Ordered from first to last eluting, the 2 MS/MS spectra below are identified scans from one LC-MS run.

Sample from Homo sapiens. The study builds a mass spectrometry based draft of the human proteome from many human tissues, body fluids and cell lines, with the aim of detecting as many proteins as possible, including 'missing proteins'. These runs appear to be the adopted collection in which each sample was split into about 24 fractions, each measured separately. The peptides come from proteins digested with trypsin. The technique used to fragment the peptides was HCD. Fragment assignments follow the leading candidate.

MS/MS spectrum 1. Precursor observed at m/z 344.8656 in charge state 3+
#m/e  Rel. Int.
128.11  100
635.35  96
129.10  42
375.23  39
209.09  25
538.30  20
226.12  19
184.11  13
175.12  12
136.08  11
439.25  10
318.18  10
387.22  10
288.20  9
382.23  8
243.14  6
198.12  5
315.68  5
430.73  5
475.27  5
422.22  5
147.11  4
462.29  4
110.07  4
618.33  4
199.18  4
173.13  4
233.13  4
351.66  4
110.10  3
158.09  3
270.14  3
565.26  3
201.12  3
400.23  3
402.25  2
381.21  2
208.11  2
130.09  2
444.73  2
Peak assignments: 175.12 (y1+), 288.20 (y2+), 375.23 (y3+), 538.30 (y4+), 635.35 (y5+), 318.18 (y5++), 382.23 (y6++), 439.25 (y7++), 270.14 (b2+), 158.09 (y1-NH3+), 618.33 (y5-NH3+), 430.73 (y7-NH3++), 381.21 (b3-NH3+), 128.11 (a1+), 173.13 (internal SI-CO), 201.12 (internal SI), 243.14 (internal NK), 136.08 (Imm-Y)
Candidates:
1. (ac)-LNKPYSIR - 99%
Elemental formula: C47H77N13O13 | Stretches of unproven order: none

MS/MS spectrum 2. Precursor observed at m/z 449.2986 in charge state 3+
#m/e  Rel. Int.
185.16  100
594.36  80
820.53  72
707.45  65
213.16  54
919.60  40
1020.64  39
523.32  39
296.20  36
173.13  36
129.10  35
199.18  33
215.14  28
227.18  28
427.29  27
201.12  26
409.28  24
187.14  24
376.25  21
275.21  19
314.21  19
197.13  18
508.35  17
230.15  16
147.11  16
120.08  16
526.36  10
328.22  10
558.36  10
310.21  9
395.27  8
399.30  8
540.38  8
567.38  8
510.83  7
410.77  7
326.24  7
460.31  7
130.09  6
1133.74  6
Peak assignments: 147.11 (y1+), 275.21 (y2+), 376.25 (y3+), 523.32 (y4+), 594.36 (y5+), 707.45 (y6+), 820.53 (y7+), 410.77 (y7++), 919.60 (y8+), 460.31 (y8++), 1020.64 (y9+), 510.83 (y9++), 213.16 (b2+), 326.24 (b3+), 427.29 (b4+), 526.36 (b5+), 129.10 (y1-H2O+), 130.09 (y1-NH3+), 558.36 (y10-H2O++), 409.28 (b4-H2O+), 508.35 (b5-H2O+), 185.16 (a2+), 399.30 (a4+), 173.13 (internal TV-CO), 187.14 (internal LT-CO), 197.13 (internal LT-H2O), 199.18 (internal LL-CO), 201.12 (internal TV), 215.14 (internal LT), 227.18 (internal LL), 230.15 (internal TK), 296.20 (internal LTV-H2O), 310.21 (internal LLT-H2O), 314.21 (internal LTV), 328.22 (internal LLT), 120.08 (Imm-F)
Candidates:
1. VLLTVLIAFTKK - 99%
Elemental formula: C66H116N14O15 | Stretches of unproven order: V1-L2